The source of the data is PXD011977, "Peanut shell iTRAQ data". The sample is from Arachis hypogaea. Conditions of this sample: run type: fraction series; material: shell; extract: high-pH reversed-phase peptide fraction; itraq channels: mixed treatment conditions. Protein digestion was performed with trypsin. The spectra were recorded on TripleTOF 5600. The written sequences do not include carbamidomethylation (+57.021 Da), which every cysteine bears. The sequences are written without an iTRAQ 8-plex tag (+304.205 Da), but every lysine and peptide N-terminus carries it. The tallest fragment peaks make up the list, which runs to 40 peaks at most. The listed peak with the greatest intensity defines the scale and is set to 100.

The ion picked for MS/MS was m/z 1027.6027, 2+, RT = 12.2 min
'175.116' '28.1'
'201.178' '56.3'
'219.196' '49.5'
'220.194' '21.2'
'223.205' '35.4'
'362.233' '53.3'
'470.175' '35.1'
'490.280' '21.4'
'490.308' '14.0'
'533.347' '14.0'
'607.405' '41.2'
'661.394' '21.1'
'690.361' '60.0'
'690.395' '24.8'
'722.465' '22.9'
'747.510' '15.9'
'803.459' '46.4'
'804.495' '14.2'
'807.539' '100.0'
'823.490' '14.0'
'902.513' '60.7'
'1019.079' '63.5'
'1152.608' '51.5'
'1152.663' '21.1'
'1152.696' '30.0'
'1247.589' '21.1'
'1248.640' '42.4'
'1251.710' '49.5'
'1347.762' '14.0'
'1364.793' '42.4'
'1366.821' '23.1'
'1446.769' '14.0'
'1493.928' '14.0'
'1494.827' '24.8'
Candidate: GQAELVETDSLKR
Chance of being right: 99%
Not ruled out: none close
PTMs: only the fixed ones
Chemical formula: C74[13C]14H152N24[15N]2O29
Theoretical neutral mass: 2053.1629 Da
Error: +13.6 ppm
Intensity explained: 52%
Bonds covered: 8 of 12
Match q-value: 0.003
Protein: HP domain-containing protein (Ahy_A04g020442, A0A445DHP5)
Precursor neutral mass: 2053.191 Da
Ions assigned: 175.116 -> y(1) | 607.405 -> y(2) | 807.539 -> y(4) | 1152.663 -> y(7) | 1251.710 -> y(8) | 1364.793 -> y(9) | 362.233 -> b(1) | 490.280 -> b(2) | 690.361 -> b(4) | 803.459 -> b(5) | 902.513 -> b(6) | 1347.762 -> y(9)-NH3 | 1019.079 -> p-NH3(2+)